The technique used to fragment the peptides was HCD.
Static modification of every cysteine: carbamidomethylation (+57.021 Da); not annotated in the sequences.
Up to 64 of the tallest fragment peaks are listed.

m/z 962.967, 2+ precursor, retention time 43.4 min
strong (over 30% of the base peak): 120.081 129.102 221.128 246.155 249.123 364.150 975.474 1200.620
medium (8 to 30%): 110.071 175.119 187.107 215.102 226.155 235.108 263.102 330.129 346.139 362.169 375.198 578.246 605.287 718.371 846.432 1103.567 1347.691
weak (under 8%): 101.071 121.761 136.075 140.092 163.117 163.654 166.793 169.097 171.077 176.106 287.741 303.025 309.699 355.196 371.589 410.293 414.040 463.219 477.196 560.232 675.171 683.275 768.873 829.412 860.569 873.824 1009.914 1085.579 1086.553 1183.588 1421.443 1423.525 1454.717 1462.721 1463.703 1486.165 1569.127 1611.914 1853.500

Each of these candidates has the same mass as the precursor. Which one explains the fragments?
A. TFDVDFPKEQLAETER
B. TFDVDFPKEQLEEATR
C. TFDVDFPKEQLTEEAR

Pick C, TFDVDFPKEQLTEEAR. Ion matches (b and y): 13 for A, 13 for B and 15 for C.

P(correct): 99%
Annotation:
imm(Q)	101.071
imm(F)	120.081
y1	175.119
internal DV-CO	187.107
internal DV	215.102
a2	221.128
internal PK	226.155
internal FD-CO	235.108
y2	246.155
b2	249.123
internal FD	263.102
internal DVD	330.129
b3-H2O	346.139
internal PKE	355.196
internal FDV	362.169
b3	364.150
y3	375.198
b4	463.219
internal FDVD	477.196
b5-H2O	560.232
b5	578.246
y5	605.287
y6	718.371
y7-NH3	829.412
y7	846.432
y8	975.474
y9	1103.567
y10-NH3	1183.588
y10	1200.620
y11	1347.691
y12	1462.721